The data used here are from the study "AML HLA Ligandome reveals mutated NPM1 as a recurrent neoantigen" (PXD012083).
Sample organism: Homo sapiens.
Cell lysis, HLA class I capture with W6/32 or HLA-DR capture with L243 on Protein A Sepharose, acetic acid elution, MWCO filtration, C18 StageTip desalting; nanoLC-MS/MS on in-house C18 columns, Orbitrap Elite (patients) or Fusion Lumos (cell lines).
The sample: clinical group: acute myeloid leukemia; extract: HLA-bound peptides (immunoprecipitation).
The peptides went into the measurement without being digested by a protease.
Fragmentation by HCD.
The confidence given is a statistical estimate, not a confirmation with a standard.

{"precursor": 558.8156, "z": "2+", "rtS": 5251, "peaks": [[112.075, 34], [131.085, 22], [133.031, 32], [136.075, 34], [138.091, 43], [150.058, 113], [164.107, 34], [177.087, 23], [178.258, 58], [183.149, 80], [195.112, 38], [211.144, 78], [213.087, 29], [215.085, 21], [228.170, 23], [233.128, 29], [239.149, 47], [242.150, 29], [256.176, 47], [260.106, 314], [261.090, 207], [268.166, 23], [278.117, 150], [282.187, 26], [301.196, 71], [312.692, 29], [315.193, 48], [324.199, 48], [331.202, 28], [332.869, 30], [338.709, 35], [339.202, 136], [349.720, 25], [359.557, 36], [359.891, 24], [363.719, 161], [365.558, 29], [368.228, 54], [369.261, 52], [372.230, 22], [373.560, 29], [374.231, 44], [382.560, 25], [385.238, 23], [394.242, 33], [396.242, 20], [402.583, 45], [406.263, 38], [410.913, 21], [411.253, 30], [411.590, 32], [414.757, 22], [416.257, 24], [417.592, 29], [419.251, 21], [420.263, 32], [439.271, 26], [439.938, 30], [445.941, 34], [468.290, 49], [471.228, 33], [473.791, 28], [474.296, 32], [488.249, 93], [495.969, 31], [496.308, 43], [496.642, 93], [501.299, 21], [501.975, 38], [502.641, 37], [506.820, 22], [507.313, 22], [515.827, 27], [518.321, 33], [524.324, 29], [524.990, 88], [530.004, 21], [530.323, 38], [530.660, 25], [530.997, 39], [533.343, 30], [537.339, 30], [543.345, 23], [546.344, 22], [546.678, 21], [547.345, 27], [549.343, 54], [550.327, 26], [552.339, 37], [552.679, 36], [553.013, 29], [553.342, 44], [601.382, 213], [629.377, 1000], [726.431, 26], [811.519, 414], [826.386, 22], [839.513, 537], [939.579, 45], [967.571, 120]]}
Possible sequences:
1. VRLPYPLQM (high, 99%)
PTMs: none | Formula: C52H85N13O12S | Monoisotopic mass: 1115.6161 Da | Matched intensity: 62% | Bonds covered: 6 of 8 | Source protein: Endoplasmic reticulum membrane protein complex subunit 7 (EMC7, Q9NPA0) | Protein positions: 132-140 | Protein's organism: Homo sapiens | Neutral mass: 1115.617 Da | Residues the ladder does not order: V1-R2, P4-Y5
Marked peaks: y1 at 150.058 | y2 at 278.117 | y4 at 488.249 | b2 at 256.176 | b3 at 369.261 | b5 at 629.377 | b5^2 at 315.193 | b6 at 726.431 | b6^2 at 363.719 | b7 at 839.513 | b7^2 at 420.263 | b8 at 967.571 | y2-H2O at 260.106 | y2-NH3 at 261.090 | y4-NH3 at 471.228 | b2-NH3 at 239.149 | b7-H2O^2 at 411.253 | a5 at 601.382 | a7 at 811.519 | a8 at 939.579 | internal LP-CO at 183.149 | internal LP at 211.144 | internal LQ at 242.150 | internal PLQ at 339.202 | immonium Y at 136.075